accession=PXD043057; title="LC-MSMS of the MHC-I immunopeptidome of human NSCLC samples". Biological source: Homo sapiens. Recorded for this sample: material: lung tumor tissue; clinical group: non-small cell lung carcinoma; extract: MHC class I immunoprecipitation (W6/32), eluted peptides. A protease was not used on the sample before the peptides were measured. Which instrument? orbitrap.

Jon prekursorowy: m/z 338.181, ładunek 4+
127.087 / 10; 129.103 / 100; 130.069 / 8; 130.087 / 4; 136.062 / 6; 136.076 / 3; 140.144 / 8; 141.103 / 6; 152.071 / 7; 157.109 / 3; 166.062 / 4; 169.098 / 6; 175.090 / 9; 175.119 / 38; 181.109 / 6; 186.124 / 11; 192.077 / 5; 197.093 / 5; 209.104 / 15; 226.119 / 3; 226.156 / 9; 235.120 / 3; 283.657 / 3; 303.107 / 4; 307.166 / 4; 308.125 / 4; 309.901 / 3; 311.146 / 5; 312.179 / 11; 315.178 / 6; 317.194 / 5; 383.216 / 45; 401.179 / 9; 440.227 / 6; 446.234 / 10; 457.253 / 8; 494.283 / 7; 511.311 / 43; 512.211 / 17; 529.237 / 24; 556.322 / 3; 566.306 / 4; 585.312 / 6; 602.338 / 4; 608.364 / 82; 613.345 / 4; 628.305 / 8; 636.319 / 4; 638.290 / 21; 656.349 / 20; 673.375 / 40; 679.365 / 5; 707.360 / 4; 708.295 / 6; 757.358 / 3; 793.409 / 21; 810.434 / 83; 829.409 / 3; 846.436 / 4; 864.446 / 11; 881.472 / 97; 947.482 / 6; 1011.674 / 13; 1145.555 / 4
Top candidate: NVQERDPKAHR
Estimated confidence: 0.99
PTMs: none | Elemental formula: C55H92N22O18 | Share of listed intensity explained: 30% | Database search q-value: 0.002
Assignments: 175.119 y1 | 312.179 y2 | 383.216 y3 | 511.311 y4 | 608.364 y5 | 157.109 y1-18 | 494.283 y4-17 | 197.093 b2-17 | 186.124 a2 | 401.179 internal ERD | 529.237 internal QERD